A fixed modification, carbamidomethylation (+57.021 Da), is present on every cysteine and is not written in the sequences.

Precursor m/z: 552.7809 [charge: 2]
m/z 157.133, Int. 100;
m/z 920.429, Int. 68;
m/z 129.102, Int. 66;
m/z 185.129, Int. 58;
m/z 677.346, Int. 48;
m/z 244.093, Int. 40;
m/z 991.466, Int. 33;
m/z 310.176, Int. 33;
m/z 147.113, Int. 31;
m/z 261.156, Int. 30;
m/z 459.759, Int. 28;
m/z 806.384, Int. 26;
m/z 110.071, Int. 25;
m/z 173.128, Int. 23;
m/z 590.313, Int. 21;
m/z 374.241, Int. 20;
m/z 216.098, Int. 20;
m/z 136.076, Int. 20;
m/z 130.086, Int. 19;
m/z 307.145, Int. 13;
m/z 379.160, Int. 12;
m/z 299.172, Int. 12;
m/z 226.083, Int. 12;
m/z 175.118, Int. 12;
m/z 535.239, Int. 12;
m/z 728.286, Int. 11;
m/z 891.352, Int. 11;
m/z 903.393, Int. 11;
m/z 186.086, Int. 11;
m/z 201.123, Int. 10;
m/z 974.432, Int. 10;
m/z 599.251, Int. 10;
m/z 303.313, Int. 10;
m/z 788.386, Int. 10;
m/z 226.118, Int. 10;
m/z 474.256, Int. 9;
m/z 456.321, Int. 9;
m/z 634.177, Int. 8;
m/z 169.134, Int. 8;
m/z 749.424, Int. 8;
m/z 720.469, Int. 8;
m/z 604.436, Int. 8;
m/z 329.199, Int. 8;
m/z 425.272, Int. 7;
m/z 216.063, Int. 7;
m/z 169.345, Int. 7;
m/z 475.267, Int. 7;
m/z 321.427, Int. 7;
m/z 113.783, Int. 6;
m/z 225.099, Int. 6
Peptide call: LANESSELNK
Certainty: 99%
Modified residues: none; Precursor error: +1.2 ppm; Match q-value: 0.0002; Precursor neutral mass: 1103.547 Da; Order taken from the database: S6-E7
Marked peaks:
157.133 a2
920.429 y8
129.102 y1-H2O
185.129 b2
677.346 y6
244.093 int. NE
991.466 y9
147.113 y1
261.156 y2
806.384 y7
590.313 y5
374.241 y3
216.098 int. NE-CO
130.086 y1-NH3
299.172 b3
226.083 int. NE-H2O
186.086 int. AN
974.432 y9-NH3
788.386 y7-H2O

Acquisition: Digestion protease: trypsin. Frag. method: HCD.